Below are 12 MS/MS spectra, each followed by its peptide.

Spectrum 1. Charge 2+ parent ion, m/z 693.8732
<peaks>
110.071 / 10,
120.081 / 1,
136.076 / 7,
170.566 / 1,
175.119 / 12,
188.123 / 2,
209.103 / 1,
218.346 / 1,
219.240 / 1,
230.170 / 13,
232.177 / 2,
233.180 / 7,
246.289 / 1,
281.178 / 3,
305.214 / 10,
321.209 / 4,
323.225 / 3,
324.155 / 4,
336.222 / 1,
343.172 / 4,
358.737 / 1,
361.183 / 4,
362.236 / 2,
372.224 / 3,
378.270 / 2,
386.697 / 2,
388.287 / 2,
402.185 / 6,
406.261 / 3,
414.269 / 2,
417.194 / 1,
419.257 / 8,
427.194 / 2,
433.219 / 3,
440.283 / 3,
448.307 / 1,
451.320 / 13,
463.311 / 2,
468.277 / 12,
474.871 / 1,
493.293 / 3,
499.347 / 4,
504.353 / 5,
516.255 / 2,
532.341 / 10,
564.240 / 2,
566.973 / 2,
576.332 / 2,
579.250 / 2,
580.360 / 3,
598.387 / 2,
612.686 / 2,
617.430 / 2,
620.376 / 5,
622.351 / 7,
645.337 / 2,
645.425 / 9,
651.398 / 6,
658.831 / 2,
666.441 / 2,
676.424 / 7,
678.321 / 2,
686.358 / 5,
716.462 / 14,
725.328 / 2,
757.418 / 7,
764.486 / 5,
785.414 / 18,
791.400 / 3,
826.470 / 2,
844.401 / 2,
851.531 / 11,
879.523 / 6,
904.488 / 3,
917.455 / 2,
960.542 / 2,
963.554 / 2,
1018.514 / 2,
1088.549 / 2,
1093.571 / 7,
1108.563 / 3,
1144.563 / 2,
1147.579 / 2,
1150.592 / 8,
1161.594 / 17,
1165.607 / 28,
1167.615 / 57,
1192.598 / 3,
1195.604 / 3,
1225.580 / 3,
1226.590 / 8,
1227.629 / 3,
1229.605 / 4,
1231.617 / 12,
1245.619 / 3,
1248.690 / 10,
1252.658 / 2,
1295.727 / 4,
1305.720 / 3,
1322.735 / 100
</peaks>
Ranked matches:
1. [TMTpro]-NLLAYM[Oxidation]GER (prob. 0.90)
Theoretical neutral mass: 1385.7298 Da
Fragment assignments:
Imm-Y	136.076
y(1)	175.119
tag ion	305.214
y(3)-H2O	343.172
y(3)	361.183
b(1)	419.257
b(2)	532.341
a(3)	617.430
b(3)	645.425
y(6)-CH4SO	678.321
b(4)	716.462
y(7)-CH4SO	791.400
a(5)	851.531
b(5)	879.523
y(8)-CH4SO	904.488
b(8)-NH3	1195.604

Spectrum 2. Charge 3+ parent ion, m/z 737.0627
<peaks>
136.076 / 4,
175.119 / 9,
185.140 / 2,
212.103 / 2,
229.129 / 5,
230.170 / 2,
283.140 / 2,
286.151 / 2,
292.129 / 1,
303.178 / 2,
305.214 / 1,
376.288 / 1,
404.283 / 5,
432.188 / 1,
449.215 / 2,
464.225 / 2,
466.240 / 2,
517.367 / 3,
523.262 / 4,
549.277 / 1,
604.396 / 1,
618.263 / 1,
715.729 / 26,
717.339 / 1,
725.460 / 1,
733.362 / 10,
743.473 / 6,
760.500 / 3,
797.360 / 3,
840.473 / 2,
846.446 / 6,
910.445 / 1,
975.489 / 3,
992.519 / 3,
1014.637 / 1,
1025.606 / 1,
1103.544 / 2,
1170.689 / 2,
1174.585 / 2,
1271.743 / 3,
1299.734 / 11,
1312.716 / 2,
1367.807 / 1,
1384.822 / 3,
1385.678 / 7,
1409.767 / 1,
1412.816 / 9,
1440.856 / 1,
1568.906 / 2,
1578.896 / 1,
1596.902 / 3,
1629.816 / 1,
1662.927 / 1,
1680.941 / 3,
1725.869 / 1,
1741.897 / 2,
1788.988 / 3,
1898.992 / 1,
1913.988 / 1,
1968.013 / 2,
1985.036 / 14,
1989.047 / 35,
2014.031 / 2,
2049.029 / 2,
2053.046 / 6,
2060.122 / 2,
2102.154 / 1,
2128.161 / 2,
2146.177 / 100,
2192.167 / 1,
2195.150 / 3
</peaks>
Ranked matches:
1. [TMTpro]-VLSRPNAQELPSM[Oxidation]YQR (prob. 0.99)
Theoretical neutral mass: 2208.1646 Da
Fragment assignments:
Imm-Y	136.076
y(1)	175.119
internal PNA	283.140
y(2)-NH3	286.151
y(2)	303.178
tag ion	305.214
a(1)	376.288
b(1)	404.283
y(3)-NH3	449.215
y(3)	466.240
b(2)	517.367
y(4)-CH4SO	549.277
b(3)	604.396
precursor-CH4SO³⁺	715.729
y(6)-CH4SO	733.362
b(4)-NH3	743.473
b(4)	760.500
y(6)	797.360
y(7)-CH4SO	846.446
y(7)	910.445
y(8)-CH4SO	975.489
b(7)-NH3	1025.606
y(9)-CH4SO	1103.544
b(8)	1170.689
y(10)-CH4SO	1174.585
a(9)	1271.743
b(9)	1299.734
a(10)	1384.822
y(12)-CH4SO	1385.678
b(10)	1412.816
a(12)	1568.906
b(12)-H2O	1578.896
b(12)	1596.902
y(15)-CH4SO	1741.897

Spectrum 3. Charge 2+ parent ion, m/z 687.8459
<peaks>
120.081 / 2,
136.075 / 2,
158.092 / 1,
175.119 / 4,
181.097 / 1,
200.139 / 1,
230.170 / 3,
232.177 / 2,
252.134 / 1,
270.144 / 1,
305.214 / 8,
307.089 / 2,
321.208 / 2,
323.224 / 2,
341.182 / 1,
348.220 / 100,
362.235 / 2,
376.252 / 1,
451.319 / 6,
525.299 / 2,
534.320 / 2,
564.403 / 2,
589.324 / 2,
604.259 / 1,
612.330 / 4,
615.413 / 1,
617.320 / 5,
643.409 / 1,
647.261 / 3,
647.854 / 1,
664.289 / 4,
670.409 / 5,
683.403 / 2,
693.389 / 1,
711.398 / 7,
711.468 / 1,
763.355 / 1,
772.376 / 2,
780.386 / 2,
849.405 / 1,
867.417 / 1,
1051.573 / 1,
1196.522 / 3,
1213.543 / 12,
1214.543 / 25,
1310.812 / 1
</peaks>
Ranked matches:
1. [+304.2071]-GYSVPTAAC[+45.9877]R (prob. 0.90)
Fragment assignments:
Imm-Y	136.075
y(1)-NH3	158.092
y(1)	175.119
tag ion	305.214
y(2)-NH3	307.089
b(1)	362.235
b(2)	525.299
b(3)	612.330
y(6)-NH3	647.261
y(6)	664.289
a(4)	683.403
b(4)-H2O	693.389
b(4)	711.398
y(7)	763.355
b(8)	1051.573

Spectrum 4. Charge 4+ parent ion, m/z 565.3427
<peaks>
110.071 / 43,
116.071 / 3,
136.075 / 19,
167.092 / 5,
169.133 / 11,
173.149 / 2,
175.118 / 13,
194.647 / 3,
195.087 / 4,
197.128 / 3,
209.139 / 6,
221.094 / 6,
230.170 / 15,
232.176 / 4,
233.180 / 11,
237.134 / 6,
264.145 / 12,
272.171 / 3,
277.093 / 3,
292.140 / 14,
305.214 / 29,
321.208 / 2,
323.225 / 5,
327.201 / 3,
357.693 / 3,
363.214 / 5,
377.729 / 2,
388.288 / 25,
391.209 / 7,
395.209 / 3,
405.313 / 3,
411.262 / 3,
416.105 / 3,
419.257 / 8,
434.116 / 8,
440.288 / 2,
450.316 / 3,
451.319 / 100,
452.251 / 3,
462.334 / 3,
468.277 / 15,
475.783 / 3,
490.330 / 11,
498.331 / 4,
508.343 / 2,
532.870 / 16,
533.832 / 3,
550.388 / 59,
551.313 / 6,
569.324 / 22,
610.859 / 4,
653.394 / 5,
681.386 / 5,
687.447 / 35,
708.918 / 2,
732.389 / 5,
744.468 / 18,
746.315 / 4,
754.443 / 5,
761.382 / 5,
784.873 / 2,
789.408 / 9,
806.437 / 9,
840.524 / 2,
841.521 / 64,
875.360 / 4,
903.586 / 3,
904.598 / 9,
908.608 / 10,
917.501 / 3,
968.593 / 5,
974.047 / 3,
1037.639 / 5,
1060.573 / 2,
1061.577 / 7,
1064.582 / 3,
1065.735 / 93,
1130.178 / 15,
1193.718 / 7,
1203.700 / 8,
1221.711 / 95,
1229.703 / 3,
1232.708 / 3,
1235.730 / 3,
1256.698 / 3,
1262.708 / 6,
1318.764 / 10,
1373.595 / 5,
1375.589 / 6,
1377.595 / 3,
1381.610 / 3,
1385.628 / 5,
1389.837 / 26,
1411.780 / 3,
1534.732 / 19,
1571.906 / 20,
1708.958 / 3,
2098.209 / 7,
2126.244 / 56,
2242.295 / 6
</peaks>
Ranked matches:
1. [TMTpro]-YTYGK[TMTpro]PVPGHVK[TMTpro] (prob. 0.99)
Theoretical neutral mass: 2257.3405 Da
Fragment assignments:
Imm-H	110.071
Imm-Y	136.075
internal GH-CO	167.092
internal PV-CO	169.133
internal GH	195.087
internal PV	197.128
internal HV-CO	209.139
internal HV	237.134
internal PGH	292.140
tag ion	305.214
internal VPGH	391.209
y(1)	451.319
internal GK[TMTpro]-CO	462.334
b(1)	468.277
internal GK[TMTpro]	490.330
y(2)	550.388
b(2)-H2O	551.313
b(2)	569.324
internal YGK[TMTpro]	653.394
y(3)	687.447
b(3)	732.389
y(4)	744.468
internal TYGK[TMTpro]	754.443
b(4)	789.408
y(5)	841.521
y(7)	1037.639
a(5)	1193.718
b(5)-H2O	1203.700
b(5)	1221.711
b(6)	1318.764
b(9)	1571.906
b(10)	1708.958

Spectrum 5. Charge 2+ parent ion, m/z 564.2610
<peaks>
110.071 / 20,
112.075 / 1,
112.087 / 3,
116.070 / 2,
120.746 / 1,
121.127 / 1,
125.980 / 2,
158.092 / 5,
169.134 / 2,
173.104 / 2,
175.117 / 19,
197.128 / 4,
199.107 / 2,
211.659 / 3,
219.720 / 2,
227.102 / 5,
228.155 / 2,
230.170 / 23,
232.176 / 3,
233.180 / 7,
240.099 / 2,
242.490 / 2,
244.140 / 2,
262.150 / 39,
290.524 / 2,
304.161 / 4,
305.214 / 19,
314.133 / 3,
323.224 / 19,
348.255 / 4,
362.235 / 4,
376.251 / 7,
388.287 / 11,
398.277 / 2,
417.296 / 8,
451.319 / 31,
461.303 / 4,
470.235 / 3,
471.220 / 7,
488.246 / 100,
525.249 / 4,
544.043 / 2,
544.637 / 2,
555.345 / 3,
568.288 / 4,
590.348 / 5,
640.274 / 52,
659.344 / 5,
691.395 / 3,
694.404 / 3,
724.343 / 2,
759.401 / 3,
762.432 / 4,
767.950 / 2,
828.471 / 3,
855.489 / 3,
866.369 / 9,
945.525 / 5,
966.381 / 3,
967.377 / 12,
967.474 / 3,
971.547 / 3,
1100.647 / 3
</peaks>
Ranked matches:
1. [+304.2071]-AC[+45.9877]DPESR (prob. 0.90)
Fragment assignments:
Imm-R-NH3	112.087
y(1)-NH3	158.092
y(1)	175.117
internal PE-CO	199.107
internal PE	227.102
y(2)-H2O	244.140
y(2)	262.150
tag ion	305.214
internal PES	314.133
a(1)	348.255
b(1)	376.251
y(4)-H2O	470.235
y(4)-NH3	471.220
y(4)	488.246
b(2)	525.249
b(3)	640.274
b(5)	866.369

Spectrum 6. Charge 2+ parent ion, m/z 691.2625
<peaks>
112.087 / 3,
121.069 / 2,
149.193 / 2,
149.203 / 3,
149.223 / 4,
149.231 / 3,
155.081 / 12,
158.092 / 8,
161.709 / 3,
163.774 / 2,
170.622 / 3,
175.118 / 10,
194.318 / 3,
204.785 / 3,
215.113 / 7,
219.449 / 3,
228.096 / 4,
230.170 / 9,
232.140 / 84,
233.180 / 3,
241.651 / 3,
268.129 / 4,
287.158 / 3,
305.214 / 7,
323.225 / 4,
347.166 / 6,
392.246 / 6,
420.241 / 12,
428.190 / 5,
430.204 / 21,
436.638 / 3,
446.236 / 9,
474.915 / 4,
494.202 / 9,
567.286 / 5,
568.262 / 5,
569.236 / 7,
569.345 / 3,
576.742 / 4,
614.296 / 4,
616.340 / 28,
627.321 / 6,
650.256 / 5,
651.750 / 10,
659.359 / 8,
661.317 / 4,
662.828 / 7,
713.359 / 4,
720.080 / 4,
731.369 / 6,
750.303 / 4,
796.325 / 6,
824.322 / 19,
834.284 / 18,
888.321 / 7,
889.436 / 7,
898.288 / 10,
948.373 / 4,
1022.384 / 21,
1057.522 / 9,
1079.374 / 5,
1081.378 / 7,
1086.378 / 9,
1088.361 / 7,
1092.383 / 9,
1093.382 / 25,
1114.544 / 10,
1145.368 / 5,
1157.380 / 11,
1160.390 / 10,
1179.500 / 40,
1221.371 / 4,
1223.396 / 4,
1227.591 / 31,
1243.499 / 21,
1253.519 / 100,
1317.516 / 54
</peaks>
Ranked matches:
1. [+304.2071]-DC[+45.9877]M[+15.9949]GDM[+15.9949]DGR (prob. 0.90)
Fragment assignments:
Imm-R-NH3	112.087
y(1)-NH3	158.092
y(1)	175.118
y(2)-NH3	215.113
y(2)	232.140
tag ion	305.214
y(3)	347.166
a(1)	392.246
b(1)	420.241
y(4)-CH4SO	430.204
y(4)	494.202
b(2)	569.236
b(5)-CH4SO	824.322
b(5)	888.321
y(8)-CH4SO	898.288
b(7)-CH4SO	1086.378

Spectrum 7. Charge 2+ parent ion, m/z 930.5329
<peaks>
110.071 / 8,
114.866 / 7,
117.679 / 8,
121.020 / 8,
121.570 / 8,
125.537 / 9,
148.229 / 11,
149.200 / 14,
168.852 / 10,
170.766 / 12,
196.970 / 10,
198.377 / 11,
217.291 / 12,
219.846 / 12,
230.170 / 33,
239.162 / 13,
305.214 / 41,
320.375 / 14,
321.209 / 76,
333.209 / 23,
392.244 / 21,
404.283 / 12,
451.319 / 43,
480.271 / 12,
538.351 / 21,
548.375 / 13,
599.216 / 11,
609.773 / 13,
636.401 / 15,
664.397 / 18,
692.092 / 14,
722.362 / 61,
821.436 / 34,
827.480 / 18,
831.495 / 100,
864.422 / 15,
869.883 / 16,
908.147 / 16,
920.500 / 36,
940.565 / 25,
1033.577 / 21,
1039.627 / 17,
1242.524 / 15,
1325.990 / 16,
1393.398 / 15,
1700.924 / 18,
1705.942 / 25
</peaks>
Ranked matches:
1. [TMTpro]-SQSDVVLSTTSK[TMTpro] (prob. 0.99)
Theoretical neutral mass: 1859.0497 Da
Fragment assignments:
tag ion	305.214
b(1)	392.244
y(1)	451.319
y(2)	538.351
b(4)	722.362
b(5)	821.436
y(5)	827.480
b(6)	920.500
y(6)	940.565
b(7)	1033.577
y(7)	1039.627

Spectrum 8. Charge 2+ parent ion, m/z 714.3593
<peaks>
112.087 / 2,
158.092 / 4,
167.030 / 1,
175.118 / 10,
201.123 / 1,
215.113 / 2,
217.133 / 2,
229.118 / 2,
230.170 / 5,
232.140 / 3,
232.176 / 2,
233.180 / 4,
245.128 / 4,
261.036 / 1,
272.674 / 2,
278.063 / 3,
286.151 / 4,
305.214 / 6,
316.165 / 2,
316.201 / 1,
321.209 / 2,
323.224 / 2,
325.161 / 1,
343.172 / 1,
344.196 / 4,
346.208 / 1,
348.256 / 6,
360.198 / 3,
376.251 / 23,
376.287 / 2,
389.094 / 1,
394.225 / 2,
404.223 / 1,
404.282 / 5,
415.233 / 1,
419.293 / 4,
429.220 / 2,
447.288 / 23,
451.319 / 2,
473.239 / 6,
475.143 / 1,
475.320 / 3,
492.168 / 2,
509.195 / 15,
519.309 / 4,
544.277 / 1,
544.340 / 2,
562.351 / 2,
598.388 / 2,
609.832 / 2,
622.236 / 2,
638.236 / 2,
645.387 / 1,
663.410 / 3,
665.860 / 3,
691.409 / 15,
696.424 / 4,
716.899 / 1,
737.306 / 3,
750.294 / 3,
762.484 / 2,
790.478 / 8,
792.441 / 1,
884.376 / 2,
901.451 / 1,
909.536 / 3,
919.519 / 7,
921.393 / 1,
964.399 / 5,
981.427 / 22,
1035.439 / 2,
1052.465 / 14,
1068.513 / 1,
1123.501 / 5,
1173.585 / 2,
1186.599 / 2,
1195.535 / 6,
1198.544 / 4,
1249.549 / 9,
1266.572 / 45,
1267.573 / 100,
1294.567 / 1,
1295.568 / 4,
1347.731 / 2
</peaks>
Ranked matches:
1. [+304.2071]-AAPFVEC[+45.9877]QGR (prob. 0.90)
Fragment assignments:
Imm-R-NH3	112.087
y(1)-NH3	158.092
y(1)	175.118
y(2)-NH3	215.113
y(2)	232.140
tag ion	305.214
internal APF	316.165
y(3)-NH3	343.172
internal PFV	344.196
a(1)	348.256
y(3)	360.198
b(1)	376.251
internal APFV	415.233
a(2)	419.293
b(2)	447.288
internal PFVE	473.239
y(4)-NH3	492.168
y(4)	509.195
b(3)	544.340
internal PFVEC[+45.9877]	622.236
y(5)	638.236
a(4)	663.410
b(4)	691.409
y(6)	737.306
internal PFVEC[+45.9877]Q	750.294
a(5)	762.484
b(5)	790.478
y(7)	884.376
b(6)	919.519
y(8)-NH3	964.399
y(8)	981.427
y(9)-NH3	1035.439
y(9)	1052.465
b(7)	1068.513

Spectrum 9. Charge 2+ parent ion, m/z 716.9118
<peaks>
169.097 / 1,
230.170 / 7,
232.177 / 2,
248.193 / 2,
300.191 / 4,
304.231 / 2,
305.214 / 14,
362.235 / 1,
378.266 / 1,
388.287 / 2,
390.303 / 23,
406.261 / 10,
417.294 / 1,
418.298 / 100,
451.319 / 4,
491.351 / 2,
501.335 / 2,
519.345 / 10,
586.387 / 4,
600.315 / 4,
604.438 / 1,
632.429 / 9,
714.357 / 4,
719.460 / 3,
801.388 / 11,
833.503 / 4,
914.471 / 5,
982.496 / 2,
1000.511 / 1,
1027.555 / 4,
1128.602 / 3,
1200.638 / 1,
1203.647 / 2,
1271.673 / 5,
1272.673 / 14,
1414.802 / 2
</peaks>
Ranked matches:
1. [+304.2071]-TLLSNC[+45.9877]K[+304.2071] (prob. 0.90)
Fragment assignments:
tag ion	305.214
a(1)	378.266
b(1)	406.261
y(1)	451.319
a(2)	491.351
b(2)-H2O	501.335
b(2)	519.345
y(2)	600.315
a(3)	604.438
b(3)	632.429
y(3)	714.357
b(4)	719.460
y(4)	801.388
b(5)	833.503
y(5)	914.471
b(6)	982.496
y(6)	1027.555

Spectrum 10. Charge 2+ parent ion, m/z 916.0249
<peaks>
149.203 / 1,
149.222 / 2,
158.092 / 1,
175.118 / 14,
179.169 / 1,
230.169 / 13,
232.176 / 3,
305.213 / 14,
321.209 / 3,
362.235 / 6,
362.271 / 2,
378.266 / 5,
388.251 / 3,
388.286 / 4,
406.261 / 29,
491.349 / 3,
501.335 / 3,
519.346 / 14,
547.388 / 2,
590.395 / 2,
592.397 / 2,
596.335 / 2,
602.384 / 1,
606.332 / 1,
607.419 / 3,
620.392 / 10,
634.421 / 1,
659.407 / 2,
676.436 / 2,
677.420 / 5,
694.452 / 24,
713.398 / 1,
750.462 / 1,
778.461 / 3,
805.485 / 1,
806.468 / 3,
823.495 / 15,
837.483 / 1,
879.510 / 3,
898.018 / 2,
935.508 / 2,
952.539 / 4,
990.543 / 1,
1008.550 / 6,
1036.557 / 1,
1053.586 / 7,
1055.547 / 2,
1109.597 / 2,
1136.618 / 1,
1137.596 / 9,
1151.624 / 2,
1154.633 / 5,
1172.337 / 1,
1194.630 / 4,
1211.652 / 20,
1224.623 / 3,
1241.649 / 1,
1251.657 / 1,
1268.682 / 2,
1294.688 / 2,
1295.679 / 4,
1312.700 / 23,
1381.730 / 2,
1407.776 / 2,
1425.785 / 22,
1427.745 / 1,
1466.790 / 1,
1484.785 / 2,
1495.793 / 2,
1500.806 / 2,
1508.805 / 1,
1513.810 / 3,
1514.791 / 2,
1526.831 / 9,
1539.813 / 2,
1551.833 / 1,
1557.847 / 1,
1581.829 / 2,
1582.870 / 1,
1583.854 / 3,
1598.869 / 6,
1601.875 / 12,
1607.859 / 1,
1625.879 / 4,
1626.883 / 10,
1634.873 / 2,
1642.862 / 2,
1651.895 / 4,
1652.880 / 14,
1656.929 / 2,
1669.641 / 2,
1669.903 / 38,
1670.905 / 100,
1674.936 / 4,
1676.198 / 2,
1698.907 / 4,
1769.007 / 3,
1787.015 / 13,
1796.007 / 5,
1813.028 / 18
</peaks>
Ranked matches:
1. [TMTpro]-TLTGTTEESK[TMTpro]R (prob. 0.99)
Theoretical neutral mass: 1830.0344 Da
Fragment assignments:
y(1)-NH3	158.092
y(1)	175.118
tag ion	305.213
a(1)	378.266
b(1)	406.261
a(2)	491.349
b(2)-H2O	501.335
b(2)	519.346
y(2)-NH3	590.395
a(3)	592.397
b(3)-H2O	602.384
y(8)²⁺	606.332
y(2)	607.419
b(3)	620.392
b(4)-H2O	659.407
y(3)-H2O	676.436
b(4)	677.420
y(3)	694.452
y(10)²⁺	713.398
a(5)	750.462
b(5)	778.461
y(4)-H2O	805.485
y(4)-NH3	806.468
y(4)	823.495
b(6)	879.510
y(5)-NH3	935.508
y(5)	952.539
b(7)-H2O	990.543
b(7)	1008.550
y(6)-NH3	1036.557
y(6)	1053.586
a(8)	1109.597
y(7)-H2O	1136.618
b(8)	1137.596
y(7)	1154.633
y(8)-NH3	1194.630
y(8)	1211.652
b(9)	1224.623
y(9)-H2O	1294.688
y(9)-NH3	1295.679
y(9)	1312.700
y(10)-H2O	1407.776
y(10)	1425.785
b(10)	1656.929

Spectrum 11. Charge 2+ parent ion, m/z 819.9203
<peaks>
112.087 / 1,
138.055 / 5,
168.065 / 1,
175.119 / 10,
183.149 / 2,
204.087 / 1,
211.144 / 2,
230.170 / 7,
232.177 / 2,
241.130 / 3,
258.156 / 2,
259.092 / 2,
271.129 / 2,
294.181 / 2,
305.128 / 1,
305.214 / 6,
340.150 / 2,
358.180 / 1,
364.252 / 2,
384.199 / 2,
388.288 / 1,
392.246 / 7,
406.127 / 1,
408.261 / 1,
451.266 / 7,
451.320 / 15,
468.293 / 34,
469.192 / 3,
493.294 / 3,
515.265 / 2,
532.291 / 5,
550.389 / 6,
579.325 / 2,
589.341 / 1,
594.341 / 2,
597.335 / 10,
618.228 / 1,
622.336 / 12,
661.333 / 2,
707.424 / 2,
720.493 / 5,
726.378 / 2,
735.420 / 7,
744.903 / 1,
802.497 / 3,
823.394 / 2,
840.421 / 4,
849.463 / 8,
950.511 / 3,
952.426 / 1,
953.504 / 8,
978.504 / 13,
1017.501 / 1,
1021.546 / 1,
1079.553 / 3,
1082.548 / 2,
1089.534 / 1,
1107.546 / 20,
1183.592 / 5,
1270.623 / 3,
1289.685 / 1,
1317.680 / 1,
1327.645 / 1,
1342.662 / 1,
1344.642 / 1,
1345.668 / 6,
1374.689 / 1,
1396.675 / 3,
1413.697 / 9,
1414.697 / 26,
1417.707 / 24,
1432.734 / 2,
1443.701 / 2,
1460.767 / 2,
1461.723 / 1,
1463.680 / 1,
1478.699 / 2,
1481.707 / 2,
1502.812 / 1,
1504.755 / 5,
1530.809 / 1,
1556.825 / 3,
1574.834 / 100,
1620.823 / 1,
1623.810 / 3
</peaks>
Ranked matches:
1. [TMTpro]-STELNEEPLM[Oxidation]R (prob. 0.99)
Theoretical neutral mass: 1637.8255 Da
Fragment assignments:
Imm-R-NH3	112.087
y(1)	175.119
y(2)-CH4SO	258.156
y(2)-NH3	305.128
tag ion	305.214
internal PLM[Oxidation]	358.180
a(1)	364.252
b(1)	392.246
y(4)-CH4SO	468.293
b(2)	493.294
y(4)-NH3	515.265
y(4)	532.291
a(3)	594.341
y(5)-CH4SO	597.335
b(3)	622.336
y(5)	661.333
a(4)	707.424
y(6)-CH4SO	726.378
b(4)	735.420
y(7)-CH4SO	840.421
b(5)	849.463
a(6)	950.511
y(8)-CH4SO	953.504
b(6)	978.504
y(8)	1017.501
a(7)	1079.553
y(9)-CH4SO	1082.548
b(7)-H2O	1089.534
b(7)	1107.546
y(10)-CH4SO	1183.592
a(9)	1289.685
b(9)	1317.680

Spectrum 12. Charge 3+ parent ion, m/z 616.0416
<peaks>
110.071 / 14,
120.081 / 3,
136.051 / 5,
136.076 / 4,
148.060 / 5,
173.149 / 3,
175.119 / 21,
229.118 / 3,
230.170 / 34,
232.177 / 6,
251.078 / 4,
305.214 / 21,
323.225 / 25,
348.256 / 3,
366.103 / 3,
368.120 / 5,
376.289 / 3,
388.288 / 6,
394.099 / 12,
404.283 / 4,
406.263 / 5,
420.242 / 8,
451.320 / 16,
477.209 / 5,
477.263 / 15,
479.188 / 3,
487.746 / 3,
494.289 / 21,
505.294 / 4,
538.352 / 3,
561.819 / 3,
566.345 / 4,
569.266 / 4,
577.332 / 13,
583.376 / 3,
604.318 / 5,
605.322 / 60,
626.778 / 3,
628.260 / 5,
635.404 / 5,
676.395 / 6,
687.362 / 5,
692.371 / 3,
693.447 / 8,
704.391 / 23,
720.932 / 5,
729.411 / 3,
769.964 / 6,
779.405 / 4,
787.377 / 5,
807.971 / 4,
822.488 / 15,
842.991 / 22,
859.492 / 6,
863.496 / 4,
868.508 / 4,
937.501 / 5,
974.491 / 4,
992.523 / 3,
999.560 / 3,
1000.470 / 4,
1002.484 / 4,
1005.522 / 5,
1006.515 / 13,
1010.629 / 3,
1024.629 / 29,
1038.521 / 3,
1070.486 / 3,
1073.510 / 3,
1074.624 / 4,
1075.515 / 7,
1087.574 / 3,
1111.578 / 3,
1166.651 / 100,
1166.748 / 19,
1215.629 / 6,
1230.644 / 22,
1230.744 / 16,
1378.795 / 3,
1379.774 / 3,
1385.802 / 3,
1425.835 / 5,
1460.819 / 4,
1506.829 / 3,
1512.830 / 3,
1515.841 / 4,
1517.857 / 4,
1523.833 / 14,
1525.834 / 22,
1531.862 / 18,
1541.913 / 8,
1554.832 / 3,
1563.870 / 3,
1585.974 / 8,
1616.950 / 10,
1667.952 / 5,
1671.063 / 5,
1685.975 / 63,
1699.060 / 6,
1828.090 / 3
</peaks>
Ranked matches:
1. [TMTpro]-TK[TMTpro]ADEK[TMTpro]LE (prob. 0.90)
Theoretical neutral mass: 1845.1029 Da
Fragment assignments:
y(1)	148.060
tag ion	305.214
b(1)	406.263
y(3)	693.447
y(7)²⁺	720.932
y(4)	822.488
b(4)	1024.629
b(6)	1585.974
a(7)	1671.063
b(7)	1699.060

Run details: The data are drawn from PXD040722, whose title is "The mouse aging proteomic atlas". Source species: Mus musculus. Digestion enzyme: trypsin. Instrument: Orbitrap Fusion Lumos.